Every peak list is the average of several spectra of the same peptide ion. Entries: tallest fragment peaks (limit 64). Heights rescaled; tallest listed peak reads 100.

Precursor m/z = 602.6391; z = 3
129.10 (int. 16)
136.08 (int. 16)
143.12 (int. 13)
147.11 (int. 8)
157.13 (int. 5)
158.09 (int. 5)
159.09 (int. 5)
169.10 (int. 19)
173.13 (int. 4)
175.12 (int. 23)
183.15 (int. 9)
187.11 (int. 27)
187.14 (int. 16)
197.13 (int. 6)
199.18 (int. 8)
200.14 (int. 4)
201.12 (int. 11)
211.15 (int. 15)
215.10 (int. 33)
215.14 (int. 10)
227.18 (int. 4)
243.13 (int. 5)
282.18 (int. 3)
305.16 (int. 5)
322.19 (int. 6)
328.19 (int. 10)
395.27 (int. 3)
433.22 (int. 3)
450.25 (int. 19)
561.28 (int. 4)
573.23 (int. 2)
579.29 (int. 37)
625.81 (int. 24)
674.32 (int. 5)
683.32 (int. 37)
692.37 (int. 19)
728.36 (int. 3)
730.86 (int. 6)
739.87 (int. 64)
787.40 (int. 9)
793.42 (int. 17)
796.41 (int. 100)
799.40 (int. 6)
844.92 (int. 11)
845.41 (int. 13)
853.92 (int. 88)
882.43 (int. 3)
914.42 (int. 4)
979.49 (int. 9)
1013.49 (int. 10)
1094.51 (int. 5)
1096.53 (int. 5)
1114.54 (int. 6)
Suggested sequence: VDLLDRDGETLEQFR [99%]
Protein's organism: Escherichia coli; Stretches of unproven order: G8-E9
Ions assigned: 175.12 -> y1 | 322.19 -> y2 | 450.25 -> y3 | 579.29 -> y4 | 692.37 -> y5 | 793.42 -> y6 | 979.49 -> y8 | 1094.51 -> y9 | 625.81 -> y10++ | 683.32 -> y11++ | 739.87 -> y12++ | 796.41 -> y13++ | 853.92 -> y14++ | 215.10 -> b2 | 328.19 -> b3 | 1013.49 -> b9 | 1114.54 -> b10 | 158.09 -> y1-NH3 | 305.16 -> y2-NH3 | 433.22 -> y3-NH3 | 561.28 -> y4-H2O | 674.32 -> y11-H2O++ | 730.86 -> y12-H2O++ | 787.40 -> y13-H2O++ | 844.92 -> y14-H2O++ | 845.41 -> y14-NH3++ | 1096.53 -> b10-H2O | 187.11 -> a2 | 187.14 -> internal TL-CO | 197.13 -> internal TL-H2O | 199.18 -> internal LL-CO | 215.14 -> internal TL | 227.18 -> internal LL | 243.13 -> internal LE

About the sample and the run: The sample comes from Escherichia coli. Peptides were fragmented with HCD.